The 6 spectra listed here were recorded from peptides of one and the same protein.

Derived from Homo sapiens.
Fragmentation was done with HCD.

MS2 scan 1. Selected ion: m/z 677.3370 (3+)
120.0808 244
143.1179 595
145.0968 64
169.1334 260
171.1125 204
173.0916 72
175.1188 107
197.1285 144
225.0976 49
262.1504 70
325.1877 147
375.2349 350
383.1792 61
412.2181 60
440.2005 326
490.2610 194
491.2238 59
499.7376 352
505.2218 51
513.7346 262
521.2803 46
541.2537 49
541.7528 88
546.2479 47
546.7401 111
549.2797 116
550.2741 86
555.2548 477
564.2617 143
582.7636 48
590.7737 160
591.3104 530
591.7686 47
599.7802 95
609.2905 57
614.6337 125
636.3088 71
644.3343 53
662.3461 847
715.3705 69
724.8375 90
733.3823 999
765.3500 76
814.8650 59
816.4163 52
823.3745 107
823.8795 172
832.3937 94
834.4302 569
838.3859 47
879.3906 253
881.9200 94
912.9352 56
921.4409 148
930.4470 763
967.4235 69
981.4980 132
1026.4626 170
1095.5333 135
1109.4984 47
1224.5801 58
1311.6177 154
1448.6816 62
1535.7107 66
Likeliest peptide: AVPVQSHSENFTAATDLSR
Estimated confidence: 99%
Matched peaks:
120.0808 244 imm. F
143.1179 595 a2
145.0968 64 internal-TA-CO
169.1334 260 internal-VP-CO
171.1125 204 b2
173.0916 72 internal-TA
175.1188 107 y1
197.1285 144 internal-VP
225.0976 49 internal-SH
262.1504 70 y2
325.1877 147 internal-PVQ
375.2349 350 y3
383.1792 61 unknown
412.2181 60 internal-PVQS
440.2005 326 unknown
490.2610 194 y4
491.2238 59 unknown
499.7376 352 unknown
505.2218 51 unknown
513.7346 262 unknown
521.2803 46 unknown
541.2537 49 unknown
541.7528 88 unknown
546.2479 47 unknown
546.7401 111 unknown
549.2797 116 internal-PVQSH
550.2741 86 unknown
555.2548 477 unknown
564.2617 143 unknown
582.7636 48 unknown
590.7737 160 unknown
591.3104 530 y5
591.7686 47 unknown
599.7802 95 unknown
609.2905 57 unknown
614.6337 125 unknown
636.3088 71 internal-PVQSHS
644.3343 53 y6-H2O
662.3461 847 y6
715.3705 69 y7-H2O
724.8375 90 y13++
733.3823 999 y7
765.3500 76 unknown
814.8650 59 unknown
816.4163 52 y8-H2O
823.3745 107 y15-H2O++
823.8795 172 y15-NH3++
832.3937 94 y15++
834.4302 569 y8
838.3859 47 unknown
879.3906 253 unknown
881.9200 94 y16++
912.9352 56 unknown
921.4409 148 y17-H2O++
930.4470 763 y17++
967.4235 69 unknown
981.4980 132 y9
1026.4626 170 unknown
1095.5333 135 y10
1109.4984 47 unknown
1224.5801 58 y11
1311.6177 154 y12
1448.6816 62 y13
1535.7107 66 y14

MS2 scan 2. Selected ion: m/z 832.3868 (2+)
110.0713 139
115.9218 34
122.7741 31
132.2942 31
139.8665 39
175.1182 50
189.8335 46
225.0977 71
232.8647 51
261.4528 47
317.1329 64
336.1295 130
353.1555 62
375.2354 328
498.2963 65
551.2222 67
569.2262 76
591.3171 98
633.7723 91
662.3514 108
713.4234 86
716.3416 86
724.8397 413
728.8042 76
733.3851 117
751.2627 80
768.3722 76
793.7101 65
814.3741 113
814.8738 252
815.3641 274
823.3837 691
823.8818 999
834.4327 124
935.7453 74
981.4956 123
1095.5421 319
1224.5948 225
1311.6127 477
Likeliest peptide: QSHSENFTAATDLSR
Estimated confidence: 99%
Matched peaks:
110.0713 139 imm. H
115.9218 34 unknown
122.7741 31 unknown
132.2942 31 unknown
139.8665 39 unknown
175.1182 50 y1
189.8335 46 unknown
225.0977 71 internal-SH
232.8647 51 unknown
261.4528 47 unknown
317.1329 64 unknown
336.1295 130 b3-NH3
353.1555 62 b3
375.2354 328 y3
498.2963 65 unknown
551.2222 67 b5-H2O
569.2262 76 b5
591.3171 98 y5
633.7723 91 unknown
662.3514 108 y6
713.4234 86 unknown
716.3416 86 y13-NH3++
724.8397 413 y13++
728.8042 76 unknown
733.3851 117 y7
751.2627 80 unknown
768.3722 76 y14++
793.7101 65 unknown
814.3741 113 unknown
814.8738 252 unknown
815.3641 274 unknown
823.3837 691 precursor-H2O++
823.8818 999 precursor-NH3++
834.4327 124 y8
935.7453 74 unknown
981.4956 123 y9
1095.5421 319 y10
1224.5948 225 y11
1311.6127 477 y12

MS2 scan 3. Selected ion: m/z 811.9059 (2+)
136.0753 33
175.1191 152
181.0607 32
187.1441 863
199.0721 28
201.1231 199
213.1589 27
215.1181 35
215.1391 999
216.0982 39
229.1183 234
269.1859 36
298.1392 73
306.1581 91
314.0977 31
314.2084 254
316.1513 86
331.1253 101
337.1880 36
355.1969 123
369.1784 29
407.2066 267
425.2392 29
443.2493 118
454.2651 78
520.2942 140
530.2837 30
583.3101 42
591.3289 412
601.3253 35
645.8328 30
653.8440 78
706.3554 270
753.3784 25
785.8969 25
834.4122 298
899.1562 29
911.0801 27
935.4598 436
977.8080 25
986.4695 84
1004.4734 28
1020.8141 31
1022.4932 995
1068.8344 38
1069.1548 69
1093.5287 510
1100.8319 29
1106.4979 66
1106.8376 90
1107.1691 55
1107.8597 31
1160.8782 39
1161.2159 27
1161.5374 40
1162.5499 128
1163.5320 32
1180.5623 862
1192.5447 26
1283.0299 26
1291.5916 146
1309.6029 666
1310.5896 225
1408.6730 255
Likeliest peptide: TLVESASTQDALTMR
Estimated confidence: 99%
Matched peaks:
136.0753 33 unknown
175.1191 152 y1
181.0607 32 unknown
187.1441 863 a2
199.0721 28 unknown
201.1231 199 internal-VE-CO
213.1589 27 internal-LV
215.1181 35 unknown
215.1391 999 b2
216.0982 39 unknown
229.1183 234 internal-VE
269.1859 36 unknown
298.1392 73 internal-VES-H2O
306.1581 91 y2
314.0977 31 unknown
314.2084 254 b3
316.1513 86 internal-VES
331.1253 101 unknown
337.1880 36 unknown
355.1969 123 unknown
369.1784 29 unknown
407.2066 267 y3
425.2392 29 b4-H2O
443.2493 118 b4
454.2651 78 unknown
520.2942 140 y4
530.2837 30 b5
583.3101 42 b6-H2O
591.3289 412 y5
601.3253 35 b6
645.8328 30 unknown
653.8440 78 unknown
706.3554 270 y6
753.3784 25 unknown
785.8969 25 unknown
834.4122 298 y7
899.1562 29 unknown
911.0801 27 unknown
935.4598 436 y8
977.8080 25 unknown
986.4695 84 unknown
1004.4734 28 y9-H2O
1020.8141 31 unknown
1022.4932 995 y9
1068.8344 38 unknown
1069.1548 69 unknown
1093.5287 510 y10
1100.8319 29 unknown
1106.4979 66 unknown
1106.8376 90 unknown
1107.1691 55 unknown
1107.8597 31 unknown
1160.8782 39 unknown
1161.2159 27 unknown
1161.5374 40 unknown
1162.5499 128 y11-H2O
1163.5320 32 y11-NH3
1180.5623 862 y11
1192.5447 26 unknown
1283.0299 26 unknown
1291.5916 146 y12-H2O
1309.6029 666 y12
1310.5896 225 unknown
1408.6730 255 y13

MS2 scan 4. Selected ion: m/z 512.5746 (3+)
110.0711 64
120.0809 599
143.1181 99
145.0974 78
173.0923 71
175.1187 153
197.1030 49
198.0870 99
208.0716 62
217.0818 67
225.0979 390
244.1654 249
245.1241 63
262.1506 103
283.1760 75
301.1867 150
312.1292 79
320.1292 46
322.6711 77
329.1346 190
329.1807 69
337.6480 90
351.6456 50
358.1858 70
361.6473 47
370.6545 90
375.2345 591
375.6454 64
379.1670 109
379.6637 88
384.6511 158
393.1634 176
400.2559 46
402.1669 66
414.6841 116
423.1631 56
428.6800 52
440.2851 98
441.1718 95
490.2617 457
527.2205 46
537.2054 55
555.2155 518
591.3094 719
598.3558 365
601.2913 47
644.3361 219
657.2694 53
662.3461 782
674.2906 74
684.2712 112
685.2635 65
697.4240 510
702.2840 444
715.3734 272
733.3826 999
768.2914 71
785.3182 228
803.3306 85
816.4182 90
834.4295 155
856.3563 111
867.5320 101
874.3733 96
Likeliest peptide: SHSENFTAATDLSR
Estimated confidence: 99%
Matched peaks:
110.0711 64 imm. H
120.0809 599 imm. F
143.1181 99 unknown
145.0974 78 internal-TA-CO
173.0923 71 internal-TA
175.1187 153 y1
197.1030 49 a2
198.0870 99 unknown
208.0716 62 unknown
217.0818 67 internal-SE
225.0979 390 b2
244.1654 249 unknown
245.1241 63 y2-NH3
262.1506 103 y2
283.1760 75 unknown
301.1867 150 unknown
312.1292 79 b3
320.1292 46 unknown
322.6711 77 y6-H2O++
329.1346 190 unknown
329.1807 69 unknown
337.6480 90 unknown
351.6456 50 b6++
358.1858 70 y7-H2O++
361.6473 47 unknown
370.6545 90 unknown
375.2345 591 y3
375.6454 64 unknown
379.1670 109 unknown
379.6637 88 unknown
384.6511 158 unknown
393.1634 176 b7-H2O++
400.2559 46 unknown
402.1669 66 b7++
414.6841 116 unknown
423.1631 56 b4-H2O
428.6800 52 b8-H2O++
440.2851 98 unknown
441.1718 95 b4
490.2617 457 y4
527.2205 46 a5
537.2054 55 b5-H2O
555.2155 518 b5
591.3094 719 y5
598.3558 365 unknown
601.2913 47 unknown
644.3361 219 y6-H2O
657.2694 53 unknown
662.3461 782 y6
674.2906 74 a6
684.2712 112 b6-H2O
685.2635 65 b6-NH3
697.4240 510 unknown
702.2840 444 b6
715.3734 272 y7-H2O
733.3826 999 y7
768.2914 71 unknown
785.3182 228 b7-H2O
803.3306 85 b7
816.4182 90 y8-H2O
834.4295 155 y8
856.3563 111 b8-H2O
867.5320 101 unknown
874.3733 96 b8

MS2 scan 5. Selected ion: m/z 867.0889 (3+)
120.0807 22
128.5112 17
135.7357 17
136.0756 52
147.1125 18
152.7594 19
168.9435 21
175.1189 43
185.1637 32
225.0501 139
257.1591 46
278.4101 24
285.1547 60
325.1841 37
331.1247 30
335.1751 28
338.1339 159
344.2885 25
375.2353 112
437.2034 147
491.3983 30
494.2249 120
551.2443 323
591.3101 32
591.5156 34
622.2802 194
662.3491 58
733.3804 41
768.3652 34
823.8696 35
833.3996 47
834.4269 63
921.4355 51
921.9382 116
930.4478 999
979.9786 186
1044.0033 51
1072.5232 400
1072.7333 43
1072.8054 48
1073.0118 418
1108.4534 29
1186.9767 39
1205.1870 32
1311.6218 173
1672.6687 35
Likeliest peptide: QDLVGGAVPVQSHSENFTAATDLSR
Estimated confidence: 90%
Matched peaks:
120.0807 22 imm. F
128.5112 17 unknown
135.7357 17 unknown
136.0756 52 unknown
147.1125 18 unknown
152.7594 19 unknown
168.9435 21 unknown
175.1189 43 y1
185.1637 32 unknown
225.0501 139 unknown
257.1591 46 unknown
278.4101 24 unknown
285.1547 60 internal-VGGA
325.1841 37 unknown
331.1247 30 internal-SEN
335.1751 28 unknown
338.1339 159 unknown
344.2885 25 unknown
375.2353 112 y3
437.2034 147 unknown
491.3983 30 unknown
494.2249 120 unknown
551.2443 323 unknown
591.3101 32 y5
591.5156 34 unknown
622.2802 194 unknown
662.3491 58 y6
733.3804 41 y7
768.3652 34 y14++
823.8696 35 y15-NH3++
833.3996 47 unknown
834.4269 63 y8
921.4355 51 y17-H2O++
921.9382 116 y17-NH3++
930.4478 999 y17++
979.9786 186 y18++
1044.0033 51 y20++
1072.5232 400 y21++
1072.7333 43 unknown
1072.8054 48 unknown
1073.0118 418 unknown
1108.4534 29 unknown
1186.9767 39 unknown
1205.1870 32 unknown
1311.6218 173 y12
1672.6687 35 unknown

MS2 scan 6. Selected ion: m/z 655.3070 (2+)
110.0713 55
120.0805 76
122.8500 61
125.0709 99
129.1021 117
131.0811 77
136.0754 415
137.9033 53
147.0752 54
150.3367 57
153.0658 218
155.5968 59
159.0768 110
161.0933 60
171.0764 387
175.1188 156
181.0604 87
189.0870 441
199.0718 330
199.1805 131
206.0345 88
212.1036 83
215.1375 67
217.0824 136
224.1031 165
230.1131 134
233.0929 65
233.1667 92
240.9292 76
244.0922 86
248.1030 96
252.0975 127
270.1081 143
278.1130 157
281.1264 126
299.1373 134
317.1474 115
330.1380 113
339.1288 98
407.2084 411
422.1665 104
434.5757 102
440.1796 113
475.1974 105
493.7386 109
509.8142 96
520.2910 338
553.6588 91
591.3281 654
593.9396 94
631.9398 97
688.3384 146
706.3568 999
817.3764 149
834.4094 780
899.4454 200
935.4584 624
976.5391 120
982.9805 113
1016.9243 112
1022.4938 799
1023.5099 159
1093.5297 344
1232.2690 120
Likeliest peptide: ESASTQDALTMR
Estimated confidence: 99%
Matched peaks:
110.0713 55 unknown
120.0805 76 unknown
122.8500 61 unknown
125.0709 99 unknown
129.1021 117 unknown
131.0811 77 internal-SA-CO
136.0754 415 unknown
137.9033 53 unknown
147.0752 54 unknown
150.3367 57 unknown
153.0658 218 unknown
155.5968 59 unknown
159.0768 110 internal-SA
161.0933 60 unknown
171.0764 387 unknown
175.1188 156 y1
181.0604 87 unknown
189.0870 441 a2
199.0718 330 b2-H2O
199.1805 131 unknown
206.0345 88 unknown
212.1036 83 internal-TQ-H2O
215.1375 67 internal-LT
217.0824 136 b2
224.1031 165 unknown
230.1131 134 internal-TQ
233.0929 65 unknown
233.1667 92 unknown
240.9292 76 unknown
244.0922 86 internal-QD
248.1030 96 unknown
252.0975 127 unknown
270.1081 143 b3-H2O
278.1130 157 unknown
281.1264 126 unknown
299.1373 134 internal-STQ-H2O
317.1474 115 internal-STQ
330.1380 113 unknown
339.1288 98 unknown
407.2084 411 y3
422.1665 104 unknown
434.5757 102 unknown
440.1796 113 unknown
475.1974 105 unknown
493.7386 109 unknown
509.8142 96 unknown
520.2910 338 y4
553.6588 91 unknown
591.3281 654 y5
593.9396 94 unknown
631.9398 97 unknown
688.3384 146 y6-H2O
706.3568 999 y6
817.3764 149 unknown
834.4094 780 y7
899.4454 200 unknown
935.4584 624 y8
976.5391 120 unknown
982.9805 113 unknown
1016.9243 112 unknown
1022.4938 799 y9
1023.5099 159 unknown
1093.5297 344 y10
1232.2690 120 unknown

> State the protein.
Tumor necrosis factor receptor superfamily member 19 (TNFRSF19, Q9NS68).

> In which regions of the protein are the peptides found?
QDLVGGAVPVQSHSENFTAATDLSR (353-377), AVPVQSHSENFTAATDLSR (359-377), QSHSENFTAATDLSR (363-377), SHSENFTAATDLSR (364-377), TLVESASTQDALTMR (381-395), ESASTQDALTMR (384-395).

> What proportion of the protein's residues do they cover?
9%, that is 40 of 423 residues.